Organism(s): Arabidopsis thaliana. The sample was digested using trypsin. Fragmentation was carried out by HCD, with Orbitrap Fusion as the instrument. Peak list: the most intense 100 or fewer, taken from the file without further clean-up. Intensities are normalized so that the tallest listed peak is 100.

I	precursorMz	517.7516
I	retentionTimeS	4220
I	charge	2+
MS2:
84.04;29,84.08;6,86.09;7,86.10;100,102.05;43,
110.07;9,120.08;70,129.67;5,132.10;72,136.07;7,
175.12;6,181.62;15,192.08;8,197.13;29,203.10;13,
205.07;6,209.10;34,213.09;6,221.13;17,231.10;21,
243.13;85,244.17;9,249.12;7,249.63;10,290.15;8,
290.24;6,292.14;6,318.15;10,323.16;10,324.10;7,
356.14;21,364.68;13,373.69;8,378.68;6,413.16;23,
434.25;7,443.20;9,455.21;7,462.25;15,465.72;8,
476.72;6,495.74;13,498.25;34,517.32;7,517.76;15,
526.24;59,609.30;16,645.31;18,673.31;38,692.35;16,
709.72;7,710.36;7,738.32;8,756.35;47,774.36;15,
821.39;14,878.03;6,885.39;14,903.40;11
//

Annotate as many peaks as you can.
132.10 y(1) | 209.10 b(2) | 356.14 b(3) | 413.16 b(4) | 526.24 b(5) | 673.31 b(6) | 774.36 b(7) | 903.40 b(8) | 243.13 y(2)-H2O | 292.14 b(3)-CH4SO | 462.25 b(5)-CH4SO | 710.36 b(7)-CH4SO | 756.35 b(7)-H2O | 378.68 b(7)-H2O^2 | 885.39 b(8)-H2O | 443.20 b(8)-H2O^2 | 498.25 a(5) | 645.31 a(6) | 203.10 internal-TE-CO | 205.07 internal-M[+15.9949]G | 213.09 internal-TE-H2O | 221.13 internal-FT-CO | 231.10 internal-TE | 249.12 internal-FT | 318.15 internal-M[+15.9949]GI | 455.21 internal-HM[+15.9949]GI | 84.04 immonium E-H2O | 86.10 immonium L/I | 102.05 immonium E | 110.07 immonium H | 120.08 immonium F

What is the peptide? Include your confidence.
AHM[+15.9949]GIFTEL
Confidence in the match: 99%
Other contenders: none found

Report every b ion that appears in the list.
b2, b3, b4, b5, b6, b7 and b8.

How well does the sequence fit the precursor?
The mass error is -1.6 ppm, as the calculated m/z is 517.7524.

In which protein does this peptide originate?
Clathrin heavy chain 1 (CHC1, Q0WNJ6), residues 1326 to 1334; the same sequence is also encoded elsewhere (other genes: 3).